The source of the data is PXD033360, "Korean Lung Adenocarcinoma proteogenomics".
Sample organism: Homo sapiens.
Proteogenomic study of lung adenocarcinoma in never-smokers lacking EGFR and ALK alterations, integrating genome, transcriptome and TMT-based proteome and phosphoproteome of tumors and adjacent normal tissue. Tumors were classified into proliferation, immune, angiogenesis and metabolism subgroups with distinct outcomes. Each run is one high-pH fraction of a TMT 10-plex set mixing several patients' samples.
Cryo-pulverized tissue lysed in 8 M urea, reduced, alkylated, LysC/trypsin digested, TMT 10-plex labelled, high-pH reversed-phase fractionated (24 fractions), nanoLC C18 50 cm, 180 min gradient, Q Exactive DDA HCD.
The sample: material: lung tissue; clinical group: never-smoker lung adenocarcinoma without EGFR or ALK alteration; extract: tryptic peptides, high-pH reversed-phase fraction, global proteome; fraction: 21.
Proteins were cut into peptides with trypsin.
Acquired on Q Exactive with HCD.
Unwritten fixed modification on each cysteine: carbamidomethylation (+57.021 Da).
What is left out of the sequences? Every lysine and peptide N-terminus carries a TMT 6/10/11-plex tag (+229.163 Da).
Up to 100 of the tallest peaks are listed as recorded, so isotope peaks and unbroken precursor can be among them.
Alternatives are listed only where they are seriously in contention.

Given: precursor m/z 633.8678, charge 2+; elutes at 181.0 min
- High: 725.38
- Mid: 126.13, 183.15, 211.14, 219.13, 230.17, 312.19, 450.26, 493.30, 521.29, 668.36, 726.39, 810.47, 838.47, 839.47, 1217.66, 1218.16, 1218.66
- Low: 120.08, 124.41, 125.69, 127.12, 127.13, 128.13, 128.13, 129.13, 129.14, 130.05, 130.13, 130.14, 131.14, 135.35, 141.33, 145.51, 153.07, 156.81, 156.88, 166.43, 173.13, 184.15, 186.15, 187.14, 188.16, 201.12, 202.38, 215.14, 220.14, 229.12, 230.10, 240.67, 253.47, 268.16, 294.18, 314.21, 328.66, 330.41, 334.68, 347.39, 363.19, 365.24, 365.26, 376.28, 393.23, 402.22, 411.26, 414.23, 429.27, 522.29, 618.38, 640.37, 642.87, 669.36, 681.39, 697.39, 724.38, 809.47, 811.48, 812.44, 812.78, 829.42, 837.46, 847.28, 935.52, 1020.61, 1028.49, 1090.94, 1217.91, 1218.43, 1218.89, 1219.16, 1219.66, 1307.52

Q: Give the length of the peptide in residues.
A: Its length is 10 residues.

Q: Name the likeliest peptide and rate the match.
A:
1. YGAFGLPITV (prob. 99%)

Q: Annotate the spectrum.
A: b_5 (725.38); b_6 (838.47); a_6 (810.47); int(LP-CO) (183.15); b_3 (521.29); b_4 (668.36); y_2 (219.13); b_5 isotope (726.39); int(LP) (211.14); reporter (126.13); int(PIT) (312.19); b_2 (450.26); whole tag (230.17); a_3 (493.30); b_6 isotope (839.47); a_4 (640.37); b_1 (393.23); a_6 isotope (811.48); int(IT) (215.14); a_1 (365.24); F immonium (120.08); int(PIT-H2O) (294.18); a_5 (697.39); reporter (130.13); b_4 isotope (669.36); y_2-H2O (201.12); reporter (129.13); b_3 isotope (522.29); y_4 (429.27); reporter (131.14); int(GLP) (268.16); int(LP-CO) isotope (184.15); reporter (128.13); y_4-H2O (411.26); reporter (127.13); reporter (129.14); b_7 (935.52); y_3-H2O (314.21); reporter (130.14); reporter (127.12); reporter (128.13); y_2 isotope (220.14); int(IT-CO) (187.14)

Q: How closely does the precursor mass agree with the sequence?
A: The calculated m/z equals 633.8684; accordingly, the error equals -1.0 ppm.

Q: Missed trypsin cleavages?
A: No, none.

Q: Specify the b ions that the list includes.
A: b1, b2, b3, b4, b5, b6 and b7.